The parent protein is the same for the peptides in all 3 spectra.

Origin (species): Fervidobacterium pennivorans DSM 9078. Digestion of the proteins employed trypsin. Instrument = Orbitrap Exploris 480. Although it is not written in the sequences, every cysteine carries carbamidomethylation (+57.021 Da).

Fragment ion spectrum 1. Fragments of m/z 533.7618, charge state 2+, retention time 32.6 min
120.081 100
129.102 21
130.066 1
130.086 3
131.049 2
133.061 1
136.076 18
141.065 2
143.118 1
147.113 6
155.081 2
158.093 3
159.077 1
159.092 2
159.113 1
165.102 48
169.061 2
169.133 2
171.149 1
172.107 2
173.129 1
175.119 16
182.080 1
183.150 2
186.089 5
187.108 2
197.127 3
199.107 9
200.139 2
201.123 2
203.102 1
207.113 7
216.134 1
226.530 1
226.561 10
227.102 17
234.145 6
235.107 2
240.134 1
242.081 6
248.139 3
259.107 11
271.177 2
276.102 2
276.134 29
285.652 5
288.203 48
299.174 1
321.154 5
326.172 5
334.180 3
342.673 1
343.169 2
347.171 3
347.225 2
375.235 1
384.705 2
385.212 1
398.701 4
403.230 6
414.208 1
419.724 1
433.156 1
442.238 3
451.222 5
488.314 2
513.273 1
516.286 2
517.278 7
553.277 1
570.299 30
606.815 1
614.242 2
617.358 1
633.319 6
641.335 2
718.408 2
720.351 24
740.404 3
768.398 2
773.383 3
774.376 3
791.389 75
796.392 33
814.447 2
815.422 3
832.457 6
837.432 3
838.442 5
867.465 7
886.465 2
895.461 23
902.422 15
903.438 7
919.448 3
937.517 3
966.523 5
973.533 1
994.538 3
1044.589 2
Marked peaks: 120.081 = Imm-F | 791.389 = y7 | 288.203 = y2 | 276.134 = b2 | 720.351 = y6 | 175.119 = y1 | 902.422 = y8-NH3 | 259.107 = b2-NH3 | 633.319 = y5 | 403.230 = y3 | 451.222 = y8-H2O(2+) | 347.171 = b3 | 919.448 = y8 | 158.093 = y1-NH3 | 773.383 = y7-H2O | 248.139 = a2 | 141.065 = int(AS-H2O) | 271.177 = y2-NH3 | 433.156 = int(STED) | 159.077 = int(AS)
Ranked matches:
1. FQASTEDLR (99%)

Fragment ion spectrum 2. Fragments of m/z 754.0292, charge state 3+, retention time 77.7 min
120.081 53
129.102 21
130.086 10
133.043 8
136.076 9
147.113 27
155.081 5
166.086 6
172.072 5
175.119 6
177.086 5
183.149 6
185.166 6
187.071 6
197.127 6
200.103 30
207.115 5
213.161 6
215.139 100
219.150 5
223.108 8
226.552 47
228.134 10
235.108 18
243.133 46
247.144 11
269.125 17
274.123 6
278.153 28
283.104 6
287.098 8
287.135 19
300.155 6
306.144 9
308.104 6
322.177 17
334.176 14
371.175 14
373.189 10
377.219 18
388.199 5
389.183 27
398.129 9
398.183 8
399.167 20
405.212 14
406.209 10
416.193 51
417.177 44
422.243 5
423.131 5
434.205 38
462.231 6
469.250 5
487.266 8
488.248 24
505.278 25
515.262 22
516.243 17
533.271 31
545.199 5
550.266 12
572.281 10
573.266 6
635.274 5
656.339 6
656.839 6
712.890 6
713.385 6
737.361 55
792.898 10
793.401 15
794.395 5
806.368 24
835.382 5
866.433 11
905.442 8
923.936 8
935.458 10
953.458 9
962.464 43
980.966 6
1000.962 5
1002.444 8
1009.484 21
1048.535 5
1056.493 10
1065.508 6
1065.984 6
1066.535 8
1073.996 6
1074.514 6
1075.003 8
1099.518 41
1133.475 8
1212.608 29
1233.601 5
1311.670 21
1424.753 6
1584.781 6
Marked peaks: 215.139 = a2 | 120.081 = Imm-F | 243.133 = b2 | 962.464 = y9 | 1099.518 = y10 | 1212.608 = y11 | 278.153 = y2 | 147.113 = y1 | 806.368 = y7 | 488.248 = y4-H2O | 129.102 = y1-H2O | 1311.670 = y12 | 1009.484 = y18(2+) | 377.219 = y3 | 793.401 = y14(2+) M+1 | 550.266 = y10(2+) | 866.433 = y15(2+) | 792.898 = y14(2+) | 130.086 = y1-NH3 | 373.189 = int(CIV) | 905.442 = y8 | 923.936 = y16(2+) | 133.043 = Imm-C(cam) | 287.098 = int(GND) | 713.385 = y13(2+) M+1 | 712.890 = y13(2+) | 1584.781 = y14 | 656.839 = y12(2+) M+1 | 300.155 = b3 | 656.339 = y12(2+) | 1073.996 = y19(2+) | 1424.753 = y13 | 980.966 = y17(2+) | 423.131 = int(DFC) | 1000.962 = y18-NH3(2+)
Ranked matches:
1. LEGNDFCIVLHGVGENEVMK (99%)

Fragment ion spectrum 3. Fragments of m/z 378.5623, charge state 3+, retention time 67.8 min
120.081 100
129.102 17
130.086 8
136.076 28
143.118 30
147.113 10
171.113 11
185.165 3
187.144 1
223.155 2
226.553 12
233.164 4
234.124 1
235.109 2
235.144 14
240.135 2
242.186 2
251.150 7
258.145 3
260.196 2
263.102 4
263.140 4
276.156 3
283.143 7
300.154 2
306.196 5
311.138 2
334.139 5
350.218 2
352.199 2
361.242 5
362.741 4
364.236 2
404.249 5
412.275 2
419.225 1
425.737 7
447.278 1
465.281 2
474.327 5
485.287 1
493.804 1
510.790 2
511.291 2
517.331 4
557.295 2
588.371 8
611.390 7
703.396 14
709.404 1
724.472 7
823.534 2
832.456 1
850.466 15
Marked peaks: 120.081 = Imm-F | 136.076 = Imm-Y | 129.102 = y1-H2O | 235.144 = int(YV-CO) | 147.113 = y1 | 130.086 = y1-NH3 | 251.150 = int(LH) | 283.143 = a2 | 724.472 = y6 | 611.390 = y5 | 306.196 = y5(2+) | 361.242 = y3 | 474.327 = y4 | 263.140 = int(YV) | 362.741 = y6(2+) | 465.281 = int(LHIT) | 364.236 = int(LHI) | 350.218 = int(VLH) | 352.199 = int(HIT) | 412.275 = y7(2+) | 242.186 = y2-H2O | 223.155 = int(LH-CO) | 311.138 = b2 | 823.534 = y7 | 260.196 = y2 | 485.287 = b8-H2O(2+) | 493.804 = y8(2+)
Ranked matches:
1. FYVLHITLK (99%)
Probably co-isolated: IGLFDALKEK [z=3] - 171.113 = b2 | 276.156 = y2 | 404.249 = y3 | 517.331 = y4 | 588.371 = y5 | 703.396 = y6 | 850.466 = y7

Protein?
GGDEF domain-containing protein (Ferpe_0755, H9UBI0).

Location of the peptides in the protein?
FYVLHITLK (39-47), FQASTEDLR (48-56), LEGNDFCIVLHGVGENEVMK (81-100).

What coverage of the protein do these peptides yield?
27% coverage, from 38 of 143 residues.